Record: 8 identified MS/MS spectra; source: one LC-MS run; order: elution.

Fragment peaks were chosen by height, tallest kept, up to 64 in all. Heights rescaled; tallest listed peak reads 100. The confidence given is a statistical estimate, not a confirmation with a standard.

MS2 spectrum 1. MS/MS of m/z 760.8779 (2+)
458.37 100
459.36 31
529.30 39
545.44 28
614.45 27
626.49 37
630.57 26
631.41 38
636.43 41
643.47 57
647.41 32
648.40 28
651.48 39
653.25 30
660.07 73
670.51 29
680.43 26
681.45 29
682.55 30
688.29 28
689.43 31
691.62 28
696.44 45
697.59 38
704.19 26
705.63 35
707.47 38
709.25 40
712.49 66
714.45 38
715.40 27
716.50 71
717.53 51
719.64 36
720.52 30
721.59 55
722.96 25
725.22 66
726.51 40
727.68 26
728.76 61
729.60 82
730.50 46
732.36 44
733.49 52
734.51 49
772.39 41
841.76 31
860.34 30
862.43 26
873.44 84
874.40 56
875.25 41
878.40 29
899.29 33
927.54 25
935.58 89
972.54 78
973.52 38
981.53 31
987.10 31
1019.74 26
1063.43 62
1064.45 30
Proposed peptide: AINSYVTENAPWR, very strong, 99%
Matched intensity: 24%
Organism: Trypanosoma cruzi
Matched peaks:
458.37 100 y3
459.36 31 y3 isotope
529.30 39 y4
545.44 28 ?
614.45 27 ?
626.49 37 ?
630.57 26 ?
631.41 38 ?
636.43 41 ?
643.47 57 y5
647.41 32 ?
648.40 28 ?
651.48 39 ?
653.25 30 ?
660.07 73 ?
670.51 29 ?
680.43 26 ?
681.45 29 ?
682.55 30 ?
688.29 28 ?
689.43 31 ?
691.62 28 ?
696.44 45 ?
697.59 38 ?
704.19 26 ?
705.63 35 ?
707.47 38 ?
709.25 40 ?
712.49 66 ?
714.45 38 ?
715.40 27 ?
716.50 71 ?
717.53 51 ?
719.64 36 ?
720.52 30 ?
721.59 55 ?
722.96 25 ?
725.22 66 ?
726.51 40 ?
727.68 26 ?
728.76 61 ?
729.60 82 ?
730.50 46 ?
732.36 44 ?
733.49 52 ?
734.51 49 ?
772.39 41 y6
841.76 31 ?
860.34 30 ?
862.43 26 ?
873.44 84 y7
874.40 56 y7 isotope
875.25 41 ?
878.40 29 b8
899.29 33 ?
927.54 25 ?
935.58 89 ?
972.54 78 y8
973.52 38 y8 isotope
981.53 31 ?
987.10 31 ?
1019.74 26 ?
1063.43 62 b10
1064.45 30 b10 isotope

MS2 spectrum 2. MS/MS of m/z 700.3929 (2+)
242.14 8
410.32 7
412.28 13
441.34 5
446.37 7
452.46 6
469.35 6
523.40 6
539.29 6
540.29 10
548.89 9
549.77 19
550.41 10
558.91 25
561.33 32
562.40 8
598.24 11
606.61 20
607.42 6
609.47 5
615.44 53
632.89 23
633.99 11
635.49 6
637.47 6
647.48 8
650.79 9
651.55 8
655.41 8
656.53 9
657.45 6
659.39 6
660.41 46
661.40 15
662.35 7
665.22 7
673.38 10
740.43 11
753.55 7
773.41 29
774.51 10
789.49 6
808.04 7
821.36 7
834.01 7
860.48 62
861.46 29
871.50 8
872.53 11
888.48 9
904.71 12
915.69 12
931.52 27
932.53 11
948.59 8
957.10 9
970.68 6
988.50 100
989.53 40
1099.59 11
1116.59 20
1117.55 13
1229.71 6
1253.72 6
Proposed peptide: VALQGASLVDDAIK, very strong, 99%
Matched intensity: 70%
Organism: Trypanosoma cruzi
Matched peaks:
242.14 8 y2-H2O
410.32 7 ?
412.28 13 b4
441.34 5 a5
446.37 7 y4
452.46 6 ?
469.35 6 b5
523.40 6 b6-NH3
539.29 6 ?
540.29 10 b6
548.89 9 ?
549.77 19 y11-H2O²⁺
550.41 10 ?
558.91 25 y11²⁺
561.33 32 y5
562.40 8 y5 isotope
598.24 11 ?
606.61 20 ?
607.42 6 ?
609.47 5 b7-H2O
615.44 53 y12²⁺
632.89 23 ?
633.99 11 ?
635.49 6 ?
637.47 6 ?
647.48 8 ?
650.79 9 y13²⁺
651.55 8 ?
655.41 8 ?
656.53 9 ?
657.45 6 ?
659.39 6 ?
660.41 46 y6
661.40 15 y6 isotope
662.35 7 ?
665.22 7 ?
673.38 10 ?
740.43 11 b8
753.55 7 ?
773.41 29 y7
774.51 10 y7 isotope
789.49 6 ?
808.04 7 ?
821.36 7 b9-H2O
834.01 7 ?
860.48 62 y8
861.46 29 y8 isotope
871.50 8 ?
872.53 11 ?
888.48 9 ?
904.71 12 ?
915.69 12 ?
931.52 27 y9
932.53 11 y9 isotope
948.59 8 ?
957.10 9 ?
970.68 6 y10-H2O
988.50 100 y10
989.53 40 y10 isotope
1099.59 11 y11-NH3
1116.59 20 y11
1117.55 13 y11 isotope
1229.71 6 y12
1253.72 6 b13

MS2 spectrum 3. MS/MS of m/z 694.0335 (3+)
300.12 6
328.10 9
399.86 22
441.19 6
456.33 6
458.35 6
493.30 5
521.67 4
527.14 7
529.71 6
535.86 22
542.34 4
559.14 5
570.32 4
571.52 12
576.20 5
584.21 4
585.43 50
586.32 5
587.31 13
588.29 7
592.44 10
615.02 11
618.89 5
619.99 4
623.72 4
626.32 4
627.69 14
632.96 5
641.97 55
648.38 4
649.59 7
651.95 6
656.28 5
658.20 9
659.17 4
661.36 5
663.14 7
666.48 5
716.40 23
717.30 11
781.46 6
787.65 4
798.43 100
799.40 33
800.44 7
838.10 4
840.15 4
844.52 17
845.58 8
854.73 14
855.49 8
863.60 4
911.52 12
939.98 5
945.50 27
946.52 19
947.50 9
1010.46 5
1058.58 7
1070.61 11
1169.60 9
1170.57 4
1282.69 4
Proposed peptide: STHVM(ox)QVDGVVIPLNDALR, strong, 90%
Matched intensity: 33%
Organism: Trypanosoma cruzi
Matched peaks:
300.12 6 ?
328.10 9 ?
399.86 22 y7²⁺
441.19 6 ?
456.33 6 ?
458.35 6 ?
493.30 5 ?
521.67 4 ?
527.14 7 ?
529.71 6 ?
535.86 22 b10²⁺
542.34 4 ?
559.14 5 ?
570.32 4 y5-H2O
571.52 12 ?
576.20 5 ?
584.21 4 ?
585.43 50 b11²⁺
586.32 5 ?
587.31 13 ?
588.29 7 ?
592.44 10 ?
615.02 11 ?
618.89 5 ?
619.99 4 ?
623.72 4 ?
626.32 4 ?
627.69 14 ?
632.96 5 ?
641.97 55 ?
648.38 4 ?
649.59 7 ?
651.95 6 ?
656.28 5 ?
658.20 9 ?
659.17 4 ?
661.36 5 ?
663.14 7 ?
666.48 5 ?
716.40 23 ?
717.30 11 ?
781.46 6 ?
787.65 4 ?
798.43 100 y7
799.40 33 ?
800.44 7 ?
838.10 4 ?
840.15 4 ?
844.52 17 ?
845.58 8 ?
854.73 14 ?
855.49 8 ?
863.60 4 ?
911.52 12 y8
939.98 5 ?
945.50 27 ?
946.52 19 ?
947.50 9 ?
1010.46 5 ?
1058.58 7 ?
1070.61 11 b10
1169.60 9 b11
1170.57 4 b11 isotope
1282.69 4 b12

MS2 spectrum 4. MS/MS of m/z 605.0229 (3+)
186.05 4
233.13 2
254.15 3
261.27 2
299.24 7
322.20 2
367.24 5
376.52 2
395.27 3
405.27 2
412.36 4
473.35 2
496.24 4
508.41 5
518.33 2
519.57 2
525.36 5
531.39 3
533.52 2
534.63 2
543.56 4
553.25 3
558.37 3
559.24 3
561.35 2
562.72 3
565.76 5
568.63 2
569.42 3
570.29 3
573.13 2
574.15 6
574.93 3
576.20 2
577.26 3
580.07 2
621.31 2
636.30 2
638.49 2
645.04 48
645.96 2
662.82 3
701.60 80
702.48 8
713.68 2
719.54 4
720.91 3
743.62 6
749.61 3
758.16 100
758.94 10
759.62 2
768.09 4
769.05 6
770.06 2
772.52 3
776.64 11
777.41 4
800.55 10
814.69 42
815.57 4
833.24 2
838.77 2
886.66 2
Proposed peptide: ANILILNSELNTITKR, strong, 90%
Matched intensity: 62%
Organism: Trypanosoma cruzi
Matched peaks:
186.05 4 b2
233.13 2 ?
254.15 3 ?
261.27 2 ?
299.24 7 b3
322.20 2 ?
367.24 5 ?
376.52 2 ?
395.27 3 b4-NH3
405.27 2 ?
412.36 4 b4
473.35 2 ?
496.24 4 ?
508.41 5 ?
518.33 2 ?
519.57 2 ?
525.36 5 b5
531.39 3 y9²⁺
533.52 2 ?
534.63 2 ?
543.56 4 ?
553.25 3 ?
558.37 3 ?
559.24 3 ?
561.35 2 ?
562.72 3 ?
565.76 5 ?
568.63 2 ?
569.42 3 ?
570.29 3 ?
573.13 2 ?
574.15 6 ?
574.93 3 ?
576.20 2 ?
577.26 3 ?
580.07 2 ?
621.31 2 ?
636.30 2 ?
638.49 2 b6
645.04 48 y11²⁺
645.96 2 ?
662.82 3 ?
701.60 80 y12²⁺
702.48 8 ?
713.68 2 ?
719.54 4 ?
720.91 3 ?
743.62 6 ?
749.61 3 ?
758.16 100 y13²⁺
758.94 10 ?
759.62 2 ?
768.09 4 ?
769.05 6 ?
770.06 2 ?
772.52 3 ?
776.64 11 ?
777.41 4 ?
800.55 10 ?
814.69 42 y14²⁺
815.57 4 ?
833.24 2 ?
838.77 2 ?
886.66 2 ?

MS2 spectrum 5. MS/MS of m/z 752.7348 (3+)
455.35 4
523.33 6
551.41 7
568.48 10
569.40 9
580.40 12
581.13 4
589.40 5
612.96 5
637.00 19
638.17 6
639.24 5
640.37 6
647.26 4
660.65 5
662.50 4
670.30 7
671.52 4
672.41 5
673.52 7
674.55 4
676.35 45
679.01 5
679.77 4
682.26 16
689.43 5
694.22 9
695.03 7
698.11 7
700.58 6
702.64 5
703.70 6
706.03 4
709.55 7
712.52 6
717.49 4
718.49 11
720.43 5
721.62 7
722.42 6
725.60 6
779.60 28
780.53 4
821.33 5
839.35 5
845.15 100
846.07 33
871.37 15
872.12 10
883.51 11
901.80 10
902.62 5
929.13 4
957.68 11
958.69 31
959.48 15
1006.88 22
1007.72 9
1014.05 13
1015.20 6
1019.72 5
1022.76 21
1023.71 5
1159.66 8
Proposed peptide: LVQNIMVADLPTTDLEEAKR, strong, 90%
Matched intensity: 39%
Organism: Trypanosoma cruzi
Matched peaks:
455.35 4 b4
523.33 6 ?
551.41 7 ?
568.48 10 b5
569.40 9 ?
580.40 12 y10²⁺
581.13 4 ?
589.40 5 ?
612.96 5 ?
637.00 19 y11²⁺
638.17 6 ?
639.24 5 ?
640.37 6 ?
647.26 4 ?
660.65 5 ?
662.50 4 ?
670.30 7 ?
671.52 4 ?
672.41 5 ?
673.52 7 ?
674.55 4 ?
676.35 45 ?
679.01 5 ?
679.77 4 ?
682.26 16 y18³⁺ or b6-NH3
689.43 5 ?
694.22 9 y12²⁺
695.03 7 ?
698.11 7 ?
700.58 6 ?
702.64 5 ?
703.70 6 ?
706.03 4 ?
709.55 7 ?
712.52 6 ?
717.49 4 ?
718.49 11 ?
720.43 5 ?
721.62 7 ?
722.42 6 ?
725.60 6 ?
779.60 28 y14²⁺
780.53 4 ?
821.33 5 ?
839.35 5 ?
845.15 100 y15²⁺
846.07 33 ?
871.37 15 ?
872.12 10 ?
883.51 11 ?
901.80 10 y16²⁺
902.62 5 ?
929.13 4 ?
957.68 11 ?
958.69 31 y17²⁺
959.48 15 ?
1006.88 22 ?
1007.72 9 ?
1014.05 13 ?
1015.20 6 ?
1019.72 5 ?
1022.76 21 y18²⁺
1023.71 5 ?
1159.66 8 y10

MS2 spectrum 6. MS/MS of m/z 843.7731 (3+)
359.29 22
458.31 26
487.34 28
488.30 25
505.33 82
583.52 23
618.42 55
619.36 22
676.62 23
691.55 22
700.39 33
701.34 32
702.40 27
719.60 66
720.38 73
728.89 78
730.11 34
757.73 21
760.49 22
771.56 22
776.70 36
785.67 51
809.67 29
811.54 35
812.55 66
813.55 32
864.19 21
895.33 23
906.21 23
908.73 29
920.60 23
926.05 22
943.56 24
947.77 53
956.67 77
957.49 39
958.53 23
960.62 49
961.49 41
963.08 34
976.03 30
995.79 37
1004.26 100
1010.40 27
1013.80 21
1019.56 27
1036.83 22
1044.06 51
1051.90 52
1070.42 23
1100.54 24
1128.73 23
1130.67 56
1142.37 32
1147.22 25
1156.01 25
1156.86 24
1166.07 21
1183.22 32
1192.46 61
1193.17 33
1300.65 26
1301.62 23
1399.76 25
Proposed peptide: QLSESQGNLIDDVGLIQTLQETK, strong, 90%
Matched intensity: 46%
Organism: Trypanosoma cruzi
Matched peaks:
359.29 22 y3-H2O
458.31 26 b4
487.34 28 y4-H2O
488.30 25 ?
505.33 82 y4
583.52 23 ?
618.42 55 y5
619.36 22 y5 isotope
676.62 23 ?
691.55 22 b13-H2O²⁺
700.39 33 b13²⁺
701.34 32 ?
702.40 27 ?
719.60 66 y6
720.38 73 ?
728.89 78 b14²⁺
730.11 34 ?
757.73 21 ?
760.49 22 ?
771.56 22 ?
776.70 36 ?
785.67 51 b15²⁺
809.67 29 ?
811.54 35 ?
812.55 66 ?
813.55 32 ?
864.19 21 ?
895.33 23 ?
906.21 23 b17²⁺
908.73 29 ?
920.60 23 ?
926.05 22 ?
943.56 24 y8-NH3
947.77 53 b18-H2O²⁺
956.67 77 b18²⁺
957.49 39 ?
958.53 23 ?
960.62 49 y8
961.49 41 ?
963.08 34 ?
976.03 30 ?
995.79 37 ?
1004.26 100 b19-H2O²⁺
1010.40 27 ?
1013.80 21 ?
1019.56 27 ?
1036.83 22 y19²⁺
1044.06 51 ?
1051.90 52 ?
1070.42 23 ?
1100.54 24 ?
1128.73 23 ?
1130.67 56 y10
1142.37 32 ?
1147.22 25 ?
1156.01 25 ?
1156.86 24 ?
1166.07 21 ?
1183.22 32 b22-H2O²⁺
1192.46 61 b22²⁺
1193.17 33 ?
1300.65 26 b12
1301.62 23 b12 isotope
1399.76 25 b13

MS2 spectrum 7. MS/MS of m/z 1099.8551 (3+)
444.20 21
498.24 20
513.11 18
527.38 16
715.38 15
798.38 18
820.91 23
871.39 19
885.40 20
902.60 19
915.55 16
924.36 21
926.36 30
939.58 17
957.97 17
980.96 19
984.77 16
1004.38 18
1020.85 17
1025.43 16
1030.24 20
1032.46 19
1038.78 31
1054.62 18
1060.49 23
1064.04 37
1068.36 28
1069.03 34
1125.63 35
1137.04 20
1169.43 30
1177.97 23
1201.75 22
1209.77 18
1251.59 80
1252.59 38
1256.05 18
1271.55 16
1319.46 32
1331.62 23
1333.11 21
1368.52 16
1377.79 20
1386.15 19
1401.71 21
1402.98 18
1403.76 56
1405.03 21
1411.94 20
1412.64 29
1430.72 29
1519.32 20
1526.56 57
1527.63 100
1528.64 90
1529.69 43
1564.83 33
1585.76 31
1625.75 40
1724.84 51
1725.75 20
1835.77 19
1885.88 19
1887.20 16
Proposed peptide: ITDEDIQSSVLEVVGSNVSTC(cam)YITC(cam)PADPK, strong, 90%
Matched intensity: 22%
Matched peaks:
444.20 21 ?
498.24 20 ?
513.11 18 ?
527.38 16 y5
715.38 15 ?
798.38 18 b7-NH3
820.91 23 ?
871.39 19 ?
885.40 20 y16²⁺ or b8-NH3
902.60 19 ?
915.55 16 ?
924.36 21 ?
926.36 30 ?
939.58 17 ?
957.97 17 ?
980.96 19 ?
984.77 16 y18²⁺
1004.38 18 ?
1020.85 17 ?
1025.43 16 ?
1030.24 20 ?
1032.46 19 ?
1038.78 31 ?
1054.62 18 ?
1060.49 23 a10
1064.04 37 ?
1068.36 28 ?
1069.03 34 ?
1125.63 35 ?
1137.04 20 ?
1169.43 30 ?
1177.97 23 ?
1201.75 22 b11
1209.77 18 ?
1251.59 80 ?
1252.59 38 ?
1256.05 18 b23²⁺
1271.55 16 ?
1319.46 32 ?
1331.62 23 ?
1333.11 21 ?
1368.52 16 ?
1377.79 20 ?
1386.15 19 b25²⁺
1401.71 21 a13
1402.98 18 ?
1403.76 56 ?
1405.03 21 ?
1411.94 20 ?
1412.64 29 y12
1430.72 29 ?
1519.32 20 ?
1526.56 57 ?
1527.63 100 b28²⁺
1528.64 90 ?
1529.69 43 ?
1564.83 33 ?
1585.76 31 b15
1625.75 40 y14
1724.84 51 ?
1725.75 20 ?
1835.77 19 ?
1885.88 19 b18
1887.20 16 ?

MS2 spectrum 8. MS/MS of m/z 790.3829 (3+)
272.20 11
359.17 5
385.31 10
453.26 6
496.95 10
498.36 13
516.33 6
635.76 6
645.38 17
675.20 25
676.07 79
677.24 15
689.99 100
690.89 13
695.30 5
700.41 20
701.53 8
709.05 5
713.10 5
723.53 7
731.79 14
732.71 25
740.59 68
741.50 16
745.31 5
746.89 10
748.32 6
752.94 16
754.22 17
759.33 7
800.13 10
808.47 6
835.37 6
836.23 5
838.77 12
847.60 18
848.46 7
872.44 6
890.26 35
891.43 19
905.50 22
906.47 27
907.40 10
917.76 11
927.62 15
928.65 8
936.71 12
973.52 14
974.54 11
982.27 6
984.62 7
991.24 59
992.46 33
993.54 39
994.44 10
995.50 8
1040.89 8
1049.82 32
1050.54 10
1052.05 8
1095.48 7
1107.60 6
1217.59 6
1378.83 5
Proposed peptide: DVGMLC(cam)TLTPEC(cam)SPYFLLPR, very strong, 99%
Matched intensity: 59%
Organism: Trypanosoma cruzi
Matched peaks:
272.20 11 y2 or b3
359.17 5 ?
385.31 10 y3
453.26 6 y7²⁺
496.95 10 y8²⁺
498.36 13 y4
516.33 6 b5
635.76 6 ?
645.38 17 y5
675.20 25 ?
676.07 79 b6
677.24 15 b6 isotope
689.99 100 y11²⁺
690.89 13 ?
695.30 5 ?
700.41 20 ?
701.53 8 ?
709.05 5 ?
713.10 5 ?
723.53 7 ?
731.79 14 ?
732.71 25 b13²⁺
740.59 68 y12²⁺
741.50 16 ?
745.31 5 ?
746.89 10 ?
748.32 6 ?
752.94 16 ?
754.22 17 ?
759.33 7 b7-H2O
800.13 10 ?
808.47 6 y6
835.37 6 ?
836.23 5 ?
838.77 12 ?
847.60 18 y14²⁺
848.46 7 ?
872.44 6 b8-H2O
890.26 35 b8
891.43 19 b8 isotope
905.50 22 y7
906.47 27 ?
907.40 10 ?
917.76 11 ?
927.62 15 y15²⁺ or b16-H2O²⁺
928.65 8 ?
936.71 12 b16²⁺
973.52 14 b9-H2O
974.54 11 ?
982.27 6 ?
984.62 7 ?
991.24 59 b9
992.46 33 ?
993.54 39 ?
994.44 10 ?
995.50 8 ?
1040.89 8 ?
1049.82 32 y17²⁺ or b18²⁺
1050.54 10 ?
1052.05 8 ?
1095.48 7 ?
1107.60 6 ?
1217.59 6 b11
1378.83 5 y11

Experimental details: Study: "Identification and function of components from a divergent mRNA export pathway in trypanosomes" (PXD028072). The sample analysed here came from Trypanosoma cruzi Dm28c. Sample details: strain: Dm28c; genotype: wild type. Proteins were digested with trypsin. Instrument used: LTQ Orbitrap XL ETD. Fragments were measured at unit resolution, so match them within 0.5 m/z.